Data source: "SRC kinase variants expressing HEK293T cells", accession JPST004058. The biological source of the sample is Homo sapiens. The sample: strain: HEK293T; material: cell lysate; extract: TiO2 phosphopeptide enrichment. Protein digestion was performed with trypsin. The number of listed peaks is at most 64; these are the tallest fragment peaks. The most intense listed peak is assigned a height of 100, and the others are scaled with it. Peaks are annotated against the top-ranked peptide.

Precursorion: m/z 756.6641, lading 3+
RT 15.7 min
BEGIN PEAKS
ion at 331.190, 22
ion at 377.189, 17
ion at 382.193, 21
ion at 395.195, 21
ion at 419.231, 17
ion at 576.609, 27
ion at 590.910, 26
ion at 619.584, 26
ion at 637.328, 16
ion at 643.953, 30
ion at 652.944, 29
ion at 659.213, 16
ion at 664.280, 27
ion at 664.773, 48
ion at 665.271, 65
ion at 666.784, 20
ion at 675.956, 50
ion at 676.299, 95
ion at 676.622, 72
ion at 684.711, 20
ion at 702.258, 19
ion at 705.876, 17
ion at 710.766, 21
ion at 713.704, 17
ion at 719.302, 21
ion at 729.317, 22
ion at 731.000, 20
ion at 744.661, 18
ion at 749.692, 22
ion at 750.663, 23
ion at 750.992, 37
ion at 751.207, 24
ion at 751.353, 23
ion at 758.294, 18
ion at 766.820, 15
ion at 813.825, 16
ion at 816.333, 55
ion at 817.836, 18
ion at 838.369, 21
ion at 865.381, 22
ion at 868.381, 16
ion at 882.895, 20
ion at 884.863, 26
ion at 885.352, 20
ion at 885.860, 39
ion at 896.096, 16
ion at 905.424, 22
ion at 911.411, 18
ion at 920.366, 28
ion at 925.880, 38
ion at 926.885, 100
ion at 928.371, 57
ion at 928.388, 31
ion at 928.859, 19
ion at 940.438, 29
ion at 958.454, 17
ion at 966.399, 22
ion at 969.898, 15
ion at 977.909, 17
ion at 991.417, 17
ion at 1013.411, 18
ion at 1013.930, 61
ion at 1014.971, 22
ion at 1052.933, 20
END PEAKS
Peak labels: 665.27 y11++ isotope, 928.37 y16++, 816.33 y14++, 675.96 y18+++, 664.77 y11++, 925.88 b16++, 750.99 parent-NH3+++, 940.44 b9, 884.86 y15++, 750.66 parent-H2O+++, 1052.93 b19-NH3++, 1013.41 y18++, 977.91 y17++, 868.38 b15++, 637.33 b6
Likeliest peptide: LEAVSHTSDMHRGY[Phospho]ADSPSK
Conf.: very likely
Mods: phosphorylation on Y14 | Molecular formula: C91H143N28O36PS | Theoretical neutral mass: 2266.9678 Da | Explained intensity: 29% | Cleavages seen: 8 of 19 | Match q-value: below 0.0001 | Species: Homo sapiens | Measured neutral mass: 2266.970 Da | Stretches of unproven order: L1-E2, T7-D9, M10-A15, S17-K20